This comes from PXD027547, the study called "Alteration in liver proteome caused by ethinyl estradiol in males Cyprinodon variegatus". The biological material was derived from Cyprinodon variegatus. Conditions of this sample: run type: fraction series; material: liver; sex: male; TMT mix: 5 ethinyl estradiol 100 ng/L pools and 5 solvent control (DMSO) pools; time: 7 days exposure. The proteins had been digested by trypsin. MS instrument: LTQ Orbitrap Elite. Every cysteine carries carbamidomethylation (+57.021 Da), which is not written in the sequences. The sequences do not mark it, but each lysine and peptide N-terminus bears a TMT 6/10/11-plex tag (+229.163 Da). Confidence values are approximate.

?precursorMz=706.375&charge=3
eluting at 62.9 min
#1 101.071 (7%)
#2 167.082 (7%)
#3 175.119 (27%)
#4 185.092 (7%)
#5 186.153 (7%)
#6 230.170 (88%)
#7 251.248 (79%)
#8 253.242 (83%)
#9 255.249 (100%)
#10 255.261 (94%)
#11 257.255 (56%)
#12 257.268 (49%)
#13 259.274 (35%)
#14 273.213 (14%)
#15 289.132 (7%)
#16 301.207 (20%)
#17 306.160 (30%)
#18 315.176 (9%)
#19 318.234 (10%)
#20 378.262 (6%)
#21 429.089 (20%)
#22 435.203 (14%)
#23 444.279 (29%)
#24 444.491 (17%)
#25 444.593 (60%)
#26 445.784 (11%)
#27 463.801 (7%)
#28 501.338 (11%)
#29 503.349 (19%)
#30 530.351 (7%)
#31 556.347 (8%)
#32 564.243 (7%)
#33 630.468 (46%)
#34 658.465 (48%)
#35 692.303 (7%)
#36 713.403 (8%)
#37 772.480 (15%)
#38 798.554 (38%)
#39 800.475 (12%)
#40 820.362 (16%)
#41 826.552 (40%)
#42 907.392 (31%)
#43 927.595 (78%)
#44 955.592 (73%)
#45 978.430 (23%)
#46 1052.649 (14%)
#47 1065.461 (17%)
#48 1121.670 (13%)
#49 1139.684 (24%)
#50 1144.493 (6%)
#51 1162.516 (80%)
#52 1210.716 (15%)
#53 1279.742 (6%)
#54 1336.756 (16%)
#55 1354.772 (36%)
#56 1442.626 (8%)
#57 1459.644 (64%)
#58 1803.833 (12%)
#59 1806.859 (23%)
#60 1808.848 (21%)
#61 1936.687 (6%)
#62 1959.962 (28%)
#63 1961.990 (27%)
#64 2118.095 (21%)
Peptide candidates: {"AKPAEPSASGAQEEMR": "near certain, 99%"}
Mods: only the fixed ones
Formula: C83[13C]8H151N23[15N]2O30S
Calculated mass: 2116.0988 Da
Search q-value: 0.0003
Species: Cyprinodon variegatus
Order not shown by the fragments: none
Fragment matches:
#1 101.071 (7%) = Q immonium
#2 167.082 (7%) = unassigned
#3 175.119 (27%) = y1
#4 185.092 (7%) = unassigned
#5 186.153 (7%) = unassigned
#6 230.170 (88%) = tag ion
#7 251.248 (79%) = unassigned
#8 253.242 (83%) = unassigned
#9 255.249 (100%) = unassigned
#10 255.261 (94%) = unassigned
#11 257.255 (56%) = unassigned
#12 257.268 (49%) = unassigned
#13 259.274 (35%) = unassigned
#14 273.213 (14%) = a1
#15 289.132 (7%) = y2-NH3
#16 301.207 (20%) = b1
#17 306.160 (30%) = y2
#18 315.176 (9%) = unassigned
#19 318.234 (10%) = unassigned
#20 378.262 (6%) = b3²⁺
#21 429.089 (20%) = unassigned
#22 435.203 (14%) = y3
#23 444.279 (29%) = unassigned
#24 444.491 (17%) = unassigned
#25 444.593 (60%) = unassigned
#26 445.784 (11%) = unassigned
#27 463.801 (7%) = unassigned
#28 501.338 (11%) = unassigned
#29 503.349 (19%) = unassigned
#30 530.351 (7%) = unassigned
#31 556.347 (8%) = unassigned
#32 564.243 (7%) = y4
#33 630.468 (46%) = a2
#34 658.465 (48%) = b2
#35 692.303 (7%) = y5
#36 713.403 (8%) = b11²⁺
#37 772.480 (15%) = unassigned
#38 798.554 (38%) = a4
#39 800.475 (12%) = unassigned
#40 820.362 (16%) = y7
#41 826.552 (40%) = b4
#42 907.392 (31%) = y8
#43 927.595 (78%) = unassigned
#44 955.592 (73%) = b5
#45 978.430 (23%) = y9
#46 1052.649 (14%) = b6
#47 1065.461 (17%) = y10
#48 1121.670 (13%) = b7-H2O
#49 1139.684 (24%) = b7
#50 1144.493 (6%) = unassigned
#51 1162.516 (80%) = y11
#52 1210.716 (15%) = b8
#53 1279.742 (6%) = b9-H2O
#54 1336.756 (16%) = b10-H2O
#55 1354.772 (36%) = b10
#56 1442.626 (8%) = y14-NH3
#57 1459.644 (64%) = y14
#58 1803.833 (12%) = unassigned
#59 1806.859 (23%) = unassigned
#60 1808.848 (21%) = unassigned
#61 1936.687 (6%) = unassigned
#62 1959.962 (28%) = unassigned
#63 1961.990 (27%) = unassigned
#64 2118.095 (21%) = unassigned